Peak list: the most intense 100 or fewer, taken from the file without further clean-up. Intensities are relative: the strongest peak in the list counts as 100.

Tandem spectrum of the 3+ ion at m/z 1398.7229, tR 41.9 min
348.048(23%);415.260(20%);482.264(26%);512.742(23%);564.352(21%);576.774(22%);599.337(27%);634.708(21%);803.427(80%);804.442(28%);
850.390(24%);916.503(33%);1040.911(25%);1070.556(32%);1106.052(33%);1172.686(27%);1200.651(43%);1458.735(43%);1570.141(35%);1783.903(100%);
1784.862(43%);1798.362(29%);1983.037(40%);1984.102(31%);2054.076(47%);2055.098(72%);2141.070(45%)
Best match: VVGETIYLTAIQEDSHIIAPASTPIDEEGNILGDLIETR picked at isotope +1
Estimated probability: 40%
Lower-ranked matches: IVGETIYLTAIQEDSHVIAPASTPIDEEGNILGDLIETR picked at isotope +1, probability 15%; none of these, probability 45%
The evidence is split between these peptides.
Fragment ions under the best match:
599.34	b6
803.43	y7
916.50	y8
1106.05	y21(2+)
1200.65	y11
1458.74	y13
1783.90	y16
1983.04	b18
2054.08	b19

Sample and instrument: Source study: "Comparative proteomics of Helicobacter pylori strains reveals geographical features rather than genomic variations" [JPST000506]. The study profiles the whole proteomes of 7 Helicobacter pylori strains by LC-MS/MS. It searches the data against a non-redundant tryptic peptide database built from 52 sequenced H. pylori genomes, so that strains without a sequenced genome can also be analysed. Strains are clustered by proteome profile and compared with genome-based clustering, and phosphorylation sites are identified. Experimental condition: organism: Helicobacter pylori. Peptides were produced with trypsin as the protease.